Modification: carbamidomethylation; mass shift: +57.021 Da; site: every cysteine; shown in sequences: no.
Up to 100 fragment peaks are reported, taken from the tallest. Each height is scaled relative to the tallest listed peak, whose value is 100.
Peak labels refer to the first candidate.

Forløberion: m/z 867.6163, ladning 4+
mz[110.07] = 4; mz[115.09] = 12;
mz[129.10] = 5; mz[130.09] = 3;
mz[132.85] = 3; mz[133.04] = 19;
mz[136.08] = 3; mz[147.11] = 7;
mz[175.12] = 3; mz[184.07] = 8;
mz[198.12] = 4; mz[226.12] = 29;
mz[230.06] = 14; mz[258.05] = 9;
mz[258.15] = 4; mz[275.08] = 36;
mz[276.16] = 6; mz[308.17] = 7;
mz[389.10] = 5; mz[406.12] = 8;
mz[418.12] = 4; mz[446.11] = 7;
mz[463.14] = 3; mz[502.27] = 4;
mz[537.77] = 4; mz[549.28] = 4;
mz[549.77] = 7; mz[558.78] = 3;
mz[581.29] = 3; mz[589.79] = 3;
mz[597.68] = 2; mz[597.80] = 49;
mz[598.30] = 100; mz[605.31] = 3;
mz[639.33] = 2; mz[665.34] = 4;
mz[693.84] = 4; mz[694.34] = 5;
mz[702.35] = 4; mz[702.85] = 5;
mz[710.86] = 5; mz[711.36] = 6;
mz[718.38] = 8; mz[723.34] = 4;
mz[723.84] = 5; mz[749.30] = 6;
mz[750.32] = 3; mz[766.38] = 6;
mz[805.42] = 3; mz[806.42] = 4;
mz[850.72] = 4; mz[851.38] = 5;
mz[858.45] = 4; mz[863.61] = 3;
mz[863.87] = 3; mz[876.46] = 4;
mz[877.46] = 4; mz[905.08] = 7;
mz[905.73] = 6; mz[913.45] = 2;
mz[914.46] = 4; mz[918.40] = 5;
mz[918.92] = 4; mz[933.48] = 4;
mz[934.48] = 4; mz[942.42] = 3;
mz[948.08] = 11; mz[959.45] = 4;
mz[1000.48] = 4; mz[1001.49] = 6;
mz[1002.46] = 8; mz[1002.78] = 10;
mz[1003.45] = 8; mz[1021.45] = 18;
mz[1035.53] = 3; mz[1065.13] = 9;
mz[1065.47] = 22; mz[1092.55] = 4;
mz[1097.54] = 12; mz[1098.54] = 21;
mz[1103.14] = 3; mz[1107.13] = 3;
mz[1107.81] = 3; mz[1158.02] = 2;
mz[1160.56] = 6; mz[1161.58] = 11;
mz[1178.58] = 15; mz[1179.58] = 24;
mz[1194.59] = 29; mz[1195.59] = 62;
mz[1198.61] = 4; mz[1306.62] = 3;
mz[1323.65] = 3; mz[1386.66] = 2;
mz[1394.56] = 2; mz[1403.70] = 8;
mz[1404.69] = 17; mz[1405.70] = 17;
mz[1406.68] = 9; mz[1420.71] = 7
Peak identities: 147.11 (y_1); 276.16 (y_2); 749.30 (y_6); 959.45 (y_8); 723.34 (y_12++); 918.40 (y_15++); 1003.45 (y_17++); 850.72 (y_22+++); 905.08 (y_23+++); 948.08 (y_24+++); 1002.46 (y_25+++); 1021.45 (y_26+++); 1065.13 (y_27+++); 1103.14 (y_28+++); 275.08 (b_2); 406.12 (b_3); 463.14 (b_4); 129.10 (y_1-H2O); 130.09 (y_1-NH3); 258.15 (y_2-H2O); 942.42 (y_8-NH3); 1097.54 (y_9-H2O); 1098.54 (y_9-NH3); 549.28 (y_9-H2O++); 549.77 (y_9-NH3++); 258.05 (b_2-NH3); 389.10 (b_3-NH3); 446.11 (b_4-NH3); 133.04 (a_1); 136.08 (immonium Y); 723.84 (y_12++ iso1); 1065.47 (y_27+++ iso1)
Peptide matches:
1) CNMGYEYSERGDAVCTESGWRPLPSCEEK, probability 0.99
PTMs: only the fixed ones; Chemical formula: C143H215N41O52S4; Monoisotopic mass: 3466.4323 Da; Error: +1.1 ppm; Matched intensity: 31%; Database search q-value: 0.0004; Order not fixed by the main ion series: S8-D12, A13-V14, C15-E17, S18-R21, P22-L23, P24-E27
Likely co-fragmented peptide: LGHPEALSAGTGSPQPPSFTYAQQR (3+), giving 175.12 (y_1); 308.17 (b_3); 502.27 (y_4); 665.34 (y_5); 718.38 (b_7); 766.38 (y_6); 805.42 (b_8); 913.45 (y_7); 933.48 (b_10); 1000.48 (y_8); 1178.58 (b_13); 1194.59 (y_10); 1403.70 (b_15)

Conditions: Taxonomy: Homo sapiens. Sample conditions: material: hemodialysis membrane eluate; clinical group: end stage renal disease; treatment: hemodialysis; extract: chaotropic buffer elution; time: day 5; method: Orbitrap Exploris 480 with FAIMS. The digest was prepared with trypsin. Fragmentation was done with HCD.